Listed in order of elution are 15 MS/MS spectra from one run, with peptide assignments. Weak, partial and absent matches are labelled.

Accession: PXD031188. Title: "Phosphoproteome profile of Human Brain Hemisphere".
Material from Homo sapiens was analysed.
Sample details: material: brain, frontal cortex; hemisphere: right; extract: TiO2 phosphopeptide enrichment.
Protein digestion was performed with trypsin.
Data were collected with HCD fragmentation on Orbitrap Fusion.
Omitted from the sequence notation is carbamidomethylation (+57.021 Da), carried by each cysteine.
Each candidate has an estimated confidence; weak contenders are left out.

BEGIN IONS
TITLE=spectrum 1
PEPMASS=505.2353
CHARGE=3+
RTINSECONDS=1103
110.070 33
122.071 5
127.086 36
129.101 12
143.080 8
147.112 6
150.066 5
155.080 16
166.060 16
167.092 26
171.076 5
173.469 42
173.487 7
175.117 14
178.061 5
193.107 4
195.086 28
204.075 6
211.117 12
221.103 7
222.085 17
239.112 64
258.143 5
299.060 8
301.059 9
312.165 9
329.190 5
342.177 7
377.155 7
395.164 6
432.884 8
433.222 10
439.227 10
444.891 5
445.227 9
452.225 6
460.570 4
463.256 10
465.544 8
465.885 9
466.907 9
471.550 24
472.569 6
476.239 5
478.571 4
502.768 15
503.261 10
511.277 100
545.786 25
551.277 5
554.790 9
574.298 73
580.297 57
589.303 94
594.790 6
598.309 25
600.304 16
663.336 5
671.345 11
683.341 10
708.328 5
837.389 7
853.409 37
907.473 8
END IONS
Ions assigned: {"175.117": "y1", "329.190": "y3", "503.261": "y5", "600.304": "y6", "671.345": "y7", "511.277": "y10^2", "471.550": "y13^3", "239.112": "b2", "312.165": "y3-17", "907.473": "y9-17", "502.768": "y10-17^2", "545.786": "y11-98^2", "589.303": "y12-98^2", "221.103": "b2-18", "395.164": "b4-98", "211.117": "a2", "472.569": "parent-98^3", "127.086": "internal PG-28", "155.080": "internal PG", "110.070": "imm H"}
Peptide: THSS[Phospho]PPRAPSSPGR (very likely, 85%); or THS[Phospho]SPPRAPSSPGR (long shot, 10%)
Positional isomers that this scan does not fully resolve.

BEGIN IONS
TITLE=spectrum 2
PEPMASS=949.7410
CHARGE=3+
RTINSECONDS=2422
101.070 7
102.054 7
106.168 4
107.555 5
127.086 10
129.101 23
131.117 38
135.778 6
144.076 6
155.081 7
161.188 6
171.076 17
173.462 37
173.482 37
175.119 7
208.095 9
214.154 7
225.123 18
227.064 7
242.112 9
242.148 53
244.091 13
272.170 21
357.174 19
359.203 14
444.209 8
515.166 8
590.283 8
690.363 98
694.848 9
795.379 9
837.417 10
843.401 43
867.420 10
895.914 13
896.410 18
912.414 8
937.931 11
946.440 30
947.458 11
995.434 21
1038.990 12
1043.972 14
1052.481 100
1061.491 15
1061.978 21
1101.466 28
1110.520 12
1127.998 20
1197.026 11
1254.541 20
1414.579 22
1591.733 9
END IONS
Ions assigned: {"175.119": "y1", "272.170": "y2", "359.203": "y3", "690.363": "y6", "995.434": "y18^2", "1101.466": "y20^2", "242.148": "b2", "357.174": "b3", "444.209": "b4", "694.848": "y13-98^2", "867.420": "y16-98^2", "895.914": "y17-98^2", "946.440": "y18-98^2", "1052.481": "y20-98^2", "1197.026": "y23-98^2", "1254.541": "y24-98^2", "225.123": "b2-17", "214.154": "a2", "244.091": "internal QD", "101.070": "imm Q", "102.054": "imm E", "896.410": "y17-98^2 iso1"}
Peptide: LQDSSDPDTGSEEEGSSRLS[Phospho]PPHSPR (likely, 65%); or LQDSSDPDTGSEEEGSS[Phospho]RLSPPHSPR (long shot, 10%); or LQDSSDPDTGSEEEGS[Phospho]SRLSPPHSPR (long shot, 10%)
Positional isomers that this scan does not fully resolve.

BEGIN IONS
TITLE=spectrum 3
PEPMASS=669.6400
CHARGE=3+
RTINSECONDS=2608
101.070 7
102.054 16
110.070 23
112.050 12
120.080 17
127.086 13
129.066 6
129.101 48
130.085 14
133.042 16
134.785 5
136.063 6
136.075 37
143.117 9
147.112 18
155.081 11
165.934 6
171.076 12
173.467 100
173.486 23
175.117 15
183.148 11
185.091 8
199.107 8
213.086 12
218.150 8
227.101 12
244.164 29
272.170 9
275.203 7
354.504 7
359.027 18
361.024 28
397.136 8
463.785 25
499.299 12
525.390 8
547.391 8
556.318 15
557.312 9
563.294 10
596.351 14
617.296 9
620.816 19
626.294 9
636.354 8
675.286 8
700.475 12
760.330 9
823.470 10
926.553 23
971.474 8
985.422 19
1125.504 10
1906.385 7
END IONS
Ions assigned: {"147.112": "y1", "275.203": "y2", "700.475": "y6", "926.553": "y8", "463.785": "y8^2", "636.354": "y11^2", "129.101": "y1-18", "130.085": "y1-17", "101.070": "imm Q", "102.054": "imm E"}
Peptide: KVS[Phospho]S[Phospho]SSESEPELAQLKK (long shot, 15%); or KVSS[Phospho]S[Phospho]SESEPELAQLKK (long shot, 10%); or KVS[Phospho]SSS[Phospho]ESEPELAQLKK (long shot, 10%); or KVS[Phospho]SS[Phospho]SESEPELAQLKK (long shot, 10%)
Positional isomers that this scan does not fully resolve.

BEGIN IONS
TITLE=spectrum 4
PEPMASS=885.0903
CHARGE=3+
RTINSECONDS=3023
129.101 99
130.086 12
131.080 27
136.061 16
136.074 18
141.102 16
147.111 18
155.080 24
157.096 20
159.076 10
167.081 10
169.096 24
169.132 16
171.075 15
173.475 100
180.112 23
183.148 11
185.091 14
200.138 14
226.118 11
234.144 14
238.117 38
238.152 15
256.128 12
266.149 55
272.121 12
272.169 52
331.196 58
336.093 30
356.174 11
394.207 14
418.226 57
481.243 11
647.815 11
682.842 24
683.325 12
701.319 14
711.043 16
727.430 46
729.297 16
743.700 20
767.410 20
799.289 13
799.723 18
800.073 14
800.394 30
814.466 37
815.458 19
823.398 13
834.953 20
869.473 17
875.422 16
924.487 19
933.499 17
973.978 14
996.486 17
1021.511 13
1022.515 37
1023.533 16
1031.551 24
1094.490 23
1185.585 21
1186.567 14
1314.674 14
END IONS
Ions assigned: {"147.111": "y1", "234.144": "y2", "331.196": "y3", "418.226": "y4", "727.430": "y7", "814.466": "y8", "834.953": "y16^2", "159.076": "b2", "256.128": "b3", "129.101": "y1-18", "130.086": "y1-17", "157.096": "y3-18^2", "869.473": "y17-98^2", "933.499": "y18-98^2", "973.978": "y18-17^2", "1031.551": "y20-98^2", "238.117": "b3-18", "131.080": "a2", "272.121": "internal SPS", "336.093": "internal PAS[Phospho]"}
Peptide: SAPAS[Phospho]PVQS[Phospho]PAKEAETKSPLVSPSK (very likely, 95%)

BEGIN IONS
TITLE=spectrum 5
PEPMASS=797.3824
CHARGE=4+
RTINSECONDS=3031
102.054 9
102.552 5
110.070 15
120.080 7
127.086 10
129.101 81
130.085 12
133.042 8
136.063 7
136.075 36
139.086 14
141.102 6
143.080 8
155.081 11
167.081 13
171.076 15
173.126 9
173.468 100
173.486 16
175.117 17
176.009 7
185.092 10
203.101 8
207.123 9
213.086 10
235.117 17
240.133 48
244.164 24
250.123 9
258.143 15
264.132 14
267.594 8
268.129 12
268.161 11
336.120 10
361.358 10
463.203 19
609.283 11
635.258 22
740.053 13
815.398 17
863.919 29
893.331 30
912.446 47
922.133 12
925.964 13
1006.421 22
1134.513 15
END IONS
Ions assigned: {"175.117": "y1", "463.203": "y4", "635.258": "y6", "893.331": "y8", "1006.421": "y9", "1134.513": "y10", "815.398": "y15^2", "863.919": "y16^2", "912.446": "y17^2", "258.143": "b2", "240.133": "b2-18", "102.054": "a1", "268.161": "internal PAV", "110.070": "imm H", "133.042": "imm C(cam)"}
Peptide: EKS[Phospho]PPDQPAVPHPPPSTPIKLEEGDGCAR (very likely, 90%)

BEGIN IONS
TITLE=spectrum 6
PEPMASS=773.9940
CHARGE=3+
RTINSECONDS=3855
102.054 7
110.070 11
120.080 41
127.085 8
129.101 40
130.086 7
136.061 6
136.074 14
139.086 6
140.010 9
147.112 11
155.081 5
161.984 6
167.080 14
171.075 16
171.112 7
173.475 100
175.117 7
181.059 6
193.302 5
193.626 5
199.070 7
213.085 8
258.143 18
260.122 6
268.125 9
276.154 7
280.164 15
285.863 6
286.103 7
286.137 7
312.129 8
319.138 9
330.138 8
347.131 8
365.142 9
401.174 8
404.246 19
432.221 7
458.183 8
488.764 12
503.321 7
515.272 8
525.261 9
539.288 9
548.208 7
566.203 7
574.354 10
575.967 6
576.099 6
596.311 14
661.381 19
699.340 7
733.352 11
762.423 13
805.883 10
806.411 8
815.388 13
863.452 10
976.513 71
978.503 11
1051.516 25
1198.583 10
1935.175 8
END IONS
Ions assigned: {"147.112": "y1", "276.154": "y2", "404.246": "y3", "503.321": "y4", "574.354": "y5", "661.381": "y6", "762.423": "y7", "1051.516": "y10", "1198.583": "y11", "129.101": "y1-18", "130.086": "y1-17", "258.143": "y2-18", "733.352": "y14-98^2", "199.070": "b2-18", "286.103": "b3-98", "102.054": "a1", "260.122": "internal TSA", "120.080": "imm F", "136.074": "imm Y"}
Peptide: ESS[Phospho]PLYS[Phospho]PTFSDSTSAVKEK (toss-up, 60%); or ES[Phospho]SPLYS[Phospho]PTFSDSTSAVKEK (long shot, 20%); or ESSPLY[Phospho]S[Phospho]PTFSDSTSAVKEK (long shot, 10%)
Positional isomers that this scan does not fully resolve.

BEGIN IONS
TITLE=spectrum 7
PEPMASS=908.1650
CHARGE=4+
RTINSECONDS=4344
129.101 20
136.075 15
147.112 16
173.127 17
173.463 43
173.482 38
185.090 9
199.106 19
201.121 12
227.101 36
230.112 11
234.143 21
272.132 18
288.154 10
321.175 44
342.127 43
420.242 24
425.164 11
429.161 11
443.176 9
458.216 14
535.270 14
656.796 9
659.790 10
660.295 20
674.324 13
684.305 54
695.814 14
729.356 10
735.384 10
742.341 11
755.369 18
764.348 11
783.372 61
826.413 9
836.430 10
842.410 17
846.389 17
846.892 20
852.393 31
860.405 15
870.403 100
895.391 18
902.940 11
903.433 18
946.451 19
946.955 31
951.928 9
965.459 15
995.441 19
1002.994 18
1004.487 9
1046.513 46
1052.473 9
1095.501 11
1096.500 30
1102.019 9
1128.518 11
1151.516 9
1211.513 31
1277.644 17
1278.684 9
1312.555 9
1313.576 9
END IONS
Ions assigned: {"147.112": "y1", "234.143": "y2", "321.175": "y3", "420.242": "y4", "535.270": "y5", "735.384": "y7", "836.430": "y8", "1277.644": "y12", "895.391": "y16^2", "951.928": "y17^2", "995.441": "y18^2", "1095.501": "y20^2", "272.132": "b2", "458.216": "b3", "684.305": "b5", "783.372": "b6", "870.403": "b7", "1096.500": "b9", "1211.513": "b10", "656.796": "b11^2", "129.101": "y1-18", "846.389": "y16-98^2", "902.940": "y17-98^2", "946.451": "y18-98^2", "1002.994": "y19-98^2", "1046.513": "y20-98^2", "852.393": "b7-18", "842.410": "a7", "173.127": "internal SL-28", "185.090": "internal SP", "199.106": "internal PE-28", "201.121": "internal SL", "227.101": "internal PE", "230.112": "internal TQ", "288.154": "internal SLS", "342.127": "internal PED", "429.161": "internal SPED", "443.176": "internal PEDT", "846.892": "y16-98^2 iso1", "946.955": "y18-98^2 iso1"}
Peptide: DRWPEVSPEDTQSLSLSEES[Phospho]PSKETSLDVSSK (likely, 80%); or DRWPEVSPEDTQSLSLS[Phospho]EESPSKETSLDVSSK (long shot, 15%)
Positional isomers that this scan does not fully resolve.

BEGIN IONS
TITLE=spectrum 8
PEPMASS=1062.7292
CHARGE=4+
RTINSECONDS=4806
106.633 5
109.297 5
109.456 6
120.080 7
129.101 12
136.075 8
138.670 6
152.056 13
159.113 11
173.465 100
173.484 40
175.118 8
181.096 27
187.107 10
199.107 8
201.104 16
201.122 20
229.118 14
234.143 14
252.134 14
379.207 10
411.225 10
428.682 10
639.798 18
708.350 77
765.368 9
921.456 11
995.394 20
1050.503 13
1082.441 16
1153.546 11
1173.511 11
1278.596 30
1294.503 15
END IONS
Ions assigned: {"234.143": "y2", "708.350": "y6", "921.456": "y8", "1050.503": "y9", "1278.596": "y11", "639.798": "y11^2", "187.107": "b2", "995.394": "b9", "1082.441": "b10", "1294.503": "b12", "129.101": "y1-18", "765.368": "y14-18^2", "159.113": "a2", "181.096": "internal PT-18", "199.107": "internal PT", "120.080": "imm F", "136.075": "imm Y"}
Peptide: SVYSDRGDDSPDSS[Phospho]PEEQKSVIEIPTAPMENVPFTESK (long shot, 35%); or SVYSDRGDDSPDSSPEEQKSVIEIPT[Phospho]APMENVPFTESK (long shot, 10%); or SVYSDRGDDSPDSSPEEQKS[Phospho]VIEIPTAPMENVPFTESK (long shot, 10%)
Positional isomers that this scan does not fully resolve.

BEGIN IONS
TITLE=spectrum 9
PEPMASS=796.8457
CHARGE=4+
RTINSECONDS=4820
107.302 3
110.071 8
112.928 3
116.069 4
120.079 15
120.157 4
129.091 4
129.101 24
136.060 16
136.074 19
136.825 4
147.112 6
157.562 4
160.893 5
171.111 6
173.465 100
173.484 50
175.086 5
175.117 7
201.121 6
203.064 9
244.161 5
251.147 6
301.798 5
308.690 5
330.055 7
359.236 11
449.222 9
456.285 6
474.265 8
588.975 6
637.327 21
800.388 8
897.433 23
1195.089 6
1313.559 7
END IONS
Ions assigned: {"175.117": "y1", "359.236": "y3", "474.265": "y4", "637.327": "y5", "800.388": "y6", "897.433": "y7", "449.222": "y7^2", "1313.559": "y10", "203.064": "b2", "110.071": "imm H", "136.074": "imm Y"}
Peptide: SDDS[Phospho]KSSS[Phospho]PELVTHLKWDDPYYDIAR (long shot, 20%); or SDDSKSS[Phospho]S[Phospho]PELVTHLKWDDPYYDIAR (long shot, 15%); or SDDSKS[Phospho]SS[Phospho]PELVTHLKWDDPYYDIAR (long shot, 15%); or SDDSKSSS[Phospho]PELVT[Phospho]HLKWDDPYYDIAR (long shot, 10%)
Positional isomers that this scan does not fully resolve.

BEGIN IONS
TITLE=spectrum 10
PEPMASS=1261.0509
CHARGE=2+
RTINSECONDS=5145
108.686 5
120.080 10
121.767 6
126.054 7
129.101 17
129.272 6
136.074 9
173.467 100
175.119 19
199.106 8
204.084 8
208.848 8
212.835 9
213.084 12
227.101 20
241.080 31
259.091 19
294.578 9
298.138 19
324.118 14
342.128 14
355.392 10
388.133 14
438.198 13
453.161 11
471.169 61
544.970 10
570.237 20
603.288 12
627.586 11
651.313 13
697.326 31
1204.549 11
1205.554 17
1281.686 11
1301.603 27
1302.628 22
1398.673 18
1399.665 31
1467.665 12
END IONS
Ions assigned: {"175.119": "y1", "697.326": "y5", "651.313": "y11^2", "1398.673": "y12", "259.091": "b2", "388.133": "b3", "241.080": "b2-18", "471.169": "b4-18", "570.237": "b5-18", "298.138": "internal PEA", "120.080": "imm F", "136.074": "imm Y"}
Peptide: [Acetyl]-SEETVPEAAS[Phospho]PPPPQGQPYFDR (very likely, 85%); or [Acetyl]-SEET[Phospho]VPEAASPPPPQGQPYFDR (long shot, 5%)
Positional isomers that this scan does not fully resolve.

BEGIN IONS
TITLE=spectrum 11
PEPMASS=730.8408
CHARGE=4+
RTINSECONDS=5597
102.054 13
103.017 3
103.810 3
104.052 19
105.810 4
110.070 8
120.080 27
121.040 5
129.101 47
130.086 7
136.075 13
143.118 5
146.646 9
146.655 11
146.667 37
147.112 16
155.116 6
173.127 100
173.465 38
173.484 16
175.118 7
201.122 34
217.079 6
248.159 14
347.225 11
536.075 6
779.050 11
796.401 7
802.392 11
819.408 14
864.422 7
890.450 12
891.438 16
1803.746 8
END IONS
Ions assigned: {"147.112": "y1", "248.159": "y2", "347.225": "y3", "819.408": "y7", "890.450": "y8", "779.050": "y20^3", "201.122": "b2", "129.101": "y1-18", "130.086": "y1-17", "802.392": "y7-17", "173.127": "a2", "102.054": "imm E", "104.052": "imm M", "120.080": "imm F"}
Peptide: SLMSS[Phospho]PEDLTKDFEELKAEEVDVTK (likely, 65%); or SLMS[Phospho]SPEDLTKDFEELKAEEVDVTK (long shot, 15%); or SLMSSPEDLT[Phospho]KDFEELKAEEVDVTK (long shot, 5%)
Positional isomers that this scan does not fully resolve.

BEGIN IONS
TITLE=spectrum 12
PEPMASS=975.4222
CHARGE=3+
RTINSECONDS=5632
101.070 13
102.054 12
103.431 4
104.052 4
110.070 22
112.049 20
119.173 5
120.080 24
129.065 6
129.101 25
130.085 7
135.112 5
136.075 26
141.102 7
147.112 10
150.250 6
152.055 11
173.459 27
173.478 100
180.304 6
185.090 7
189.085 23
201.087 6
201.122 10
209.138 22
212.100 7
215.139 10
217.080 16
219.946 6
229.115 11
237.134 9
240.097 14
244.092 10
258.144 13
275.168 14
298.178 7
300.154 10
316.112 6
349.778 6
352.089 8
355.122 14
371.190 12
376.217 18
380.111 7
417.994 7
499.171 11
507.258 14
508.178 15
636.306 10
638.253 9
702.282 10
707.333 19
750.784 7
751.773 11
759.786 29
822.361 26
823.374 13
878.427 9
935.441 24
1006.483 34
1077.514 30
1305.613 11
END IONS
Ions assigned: {"147.112": "y1", "275.168": "y2", "376.217": "y3", "507.258": "y4", "636.306": "y5", "707.333": "y6", "822.361": "y7", "935.441": "y8", "1006.483": "y9", "1077.514": "y10", "1305.613": "y12", "217.080": "b2", "129.101": "y1-18", "130.085": "y1-17", "258.144": "y2-17", "189.085": "a2", "300.154": "internal DLA", "316.112": "internal DAE", "352.089": "internal PSS[Phospho]", "371.190": "internal IEQ", "101.070": "imm Q", "102.054": "imm E", "104.052": "imm M", "110.070": "imm H"}
Peptide: SEPSS[Phospho]PDHGSSTIEQDLAALDAEMTQK (toss-up, 45%); or SEPSSPDHGS[Phospho]STIEQDLAALDAEMTQK (long shot, 10%); or SEPS[Phospho]SPDHGSSTIEQDLAALDAEMTQK (long shot, 10%); or SEPSSPDHGSS[Phospho]TIEQDLAALDAEMTQK (long shot, 10%)
Positional isomers that this scan does not fully resolve.

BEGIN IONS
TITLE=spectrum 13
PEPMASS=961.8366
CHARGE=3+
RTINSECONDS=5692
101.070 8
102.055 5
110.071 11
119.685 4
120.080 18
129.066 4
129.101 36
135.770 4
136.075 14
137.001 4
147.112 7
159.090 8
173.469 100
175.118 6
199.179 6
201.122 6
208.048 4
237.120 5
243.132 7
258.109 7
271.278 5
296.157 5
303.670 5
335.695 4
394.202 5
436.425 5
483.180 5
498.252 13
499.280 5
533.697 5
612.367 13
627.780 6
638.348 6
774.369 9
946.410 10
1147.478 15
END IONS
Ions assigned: {"147.112": "y1", "498.252": "y4", "774.369": "y6", "946.410": "y8", "1147.478": "y10", "499.280": "b4", "612.367": "b5", "129.101": "y1-18", "120.080": "b2-18^2", "101.070": "imm Q", "102.055": "imm E", "136.075": "imm Y"}
Peptide: KQEIIKVTEQLIEAISNGDFESYTK (very likely, 90%)

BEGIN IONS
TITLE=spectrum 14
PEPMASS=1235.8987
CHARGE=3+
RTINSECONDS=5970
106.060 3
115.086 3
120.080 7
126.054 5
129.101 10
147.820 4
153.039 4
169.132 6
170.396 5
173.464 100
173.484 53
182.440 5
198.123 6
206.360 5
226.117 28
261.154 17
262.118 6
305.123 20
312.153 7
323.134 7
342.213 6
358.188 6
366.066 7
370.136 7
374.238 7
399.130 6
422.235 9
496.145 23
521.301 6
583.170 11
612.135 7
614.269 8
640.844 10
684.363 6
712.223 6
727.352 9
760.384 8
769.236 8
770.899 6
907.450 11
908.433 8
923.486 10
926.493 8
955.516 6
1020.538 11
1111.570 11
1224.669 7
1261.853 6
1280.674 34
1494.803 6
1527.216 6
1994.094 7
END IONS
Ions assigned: {"261.154": "y2", "374.238": "y3", "521.301": "y4", "684.363": "y5", "926.493": "y7", "1280.674": "y10", "640.844": "y10^2", "1494.803": "y12", "955.516": "y16^2", "366.066": "b3", "612.135": "b5", "129.101": "y1-18", "399.130": "b4-98", "312.153": "internal PVD", "422.235": "internal PQPV", "760.384": "internal PEKLEY", "120.080": "imm F"}
Peptide: [Gln->pyro-Glu]-QSS[Phospho]MDSEGNFNPQPVDTSNITIPEKLEYFINK (toss-up, 45%); or [Gln->pyro-Glu]-QS[Phospho]SMDSEGNFNPQPVDTSNITIPEKLEYFINK (toss-up, 40%)
Positional isomers that this scan does not fully resolve.

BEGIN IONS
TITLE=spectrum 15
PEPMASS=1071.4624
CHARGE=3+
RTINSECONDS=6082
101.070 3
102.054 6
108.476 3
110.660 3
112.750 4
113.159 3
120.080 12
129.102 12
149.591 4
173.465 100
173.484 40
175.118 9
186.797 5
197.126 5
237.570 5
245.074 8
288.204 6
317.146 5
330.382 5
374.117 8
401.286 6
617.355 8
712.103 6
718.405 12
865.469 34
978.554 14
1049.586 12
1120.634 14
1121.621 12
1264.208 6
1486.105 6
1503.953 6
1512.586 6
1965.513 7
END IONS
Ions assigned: {"175.118": "y1", "288.204": "y2", "401.286": "y3", "617.355": "y5", "718.405": "y6", "865.469": "y7", "978.554": "y8", "1049.586": "y9", "1120.634": "y10", "317.146": "internal SSAA", "374.117": "internal EDE", "101.070": "imm Q", "102.054": "imm E", "120.080": "imm F"}
Peptide: VYQTS[Phospho]PTDEDEEDEESSAAALFTSELLR (toss-up, 45%); or VYQTSPTDEDEEDEES[Phospho]SAAALFTSELLR (long shot, 15%); or VYQTSPTDEDEEDEESS[Phospho]AAALFTSELLR (long shot, 10%); or VY[Phospho]QTSPTDEDEEDEESSAAALFTSELLR (long shot, 10%)
Positional isomers that this scan does not fully resolve.